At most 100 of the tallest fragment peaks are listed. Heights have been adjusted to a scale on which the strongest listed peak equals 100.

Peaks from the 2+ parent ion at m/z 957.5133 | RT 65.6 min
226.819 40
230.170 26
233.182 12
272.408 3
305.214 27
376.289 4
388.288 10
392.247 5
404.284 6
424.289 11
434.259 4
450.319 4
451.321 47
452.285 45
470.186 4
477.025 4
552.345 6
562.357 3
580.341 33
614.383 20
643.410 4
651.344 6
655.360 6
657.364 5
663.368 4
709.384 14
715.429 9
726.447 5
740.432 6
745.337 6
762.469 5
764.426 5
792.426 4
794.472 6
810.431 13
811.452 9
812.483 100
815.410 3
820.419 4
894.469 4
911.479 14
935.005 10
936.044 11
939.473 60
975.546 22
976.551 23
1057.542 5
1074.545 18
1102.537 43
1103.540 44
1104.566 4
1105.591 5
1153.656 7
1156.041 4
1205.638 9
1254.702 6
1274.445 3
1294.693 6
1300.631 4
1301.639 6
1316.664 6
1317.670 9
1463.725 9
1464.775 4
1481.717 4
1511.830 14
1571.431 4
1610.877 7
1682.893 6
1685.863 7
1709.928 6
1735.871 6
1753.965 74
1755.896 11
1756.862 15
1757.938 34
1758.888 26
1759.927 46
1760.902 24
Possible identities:
1. (+304.21)-FQT(+27.99)TEYPTYK(+304.21) | 90%
Mods: a TMTpro tag on the N-terminus, formylation on T3 and a TMTpro tag on K10
Molecular formula: C77[13C]14H134N14[15N]4O26
Monoisotopic mass: 1913.0068 Da
Error: +2.8 ppm
Share of listed intensity explained: 52%
Peak identities:
  305.214 tag ion
  424.289 a1
  451.321 y1
  452.285 b1
  552.345 a2
  580.341 b2
  614.383 y2
  709.384 b3
  715.429 y3
  792.426 b4-H2O
  794.472 y4-H2O
  810.431 b4
  812.483 y4
  911.479 a5
  939.473 b5
  975.546 y5
  976.551 y5 13C
  1074.545 a6
  1102.537 b6
  1103.540 b6 13C
  1205.638 y7
  1300.631 b8
  1301.639 b8 13C
  1316.664 y8-H2O
  1317.670 y8-H2O 13C

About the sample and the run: Protein cleavage by trypsin. The spectra were recorded on Orbitrap Fusion Lumos.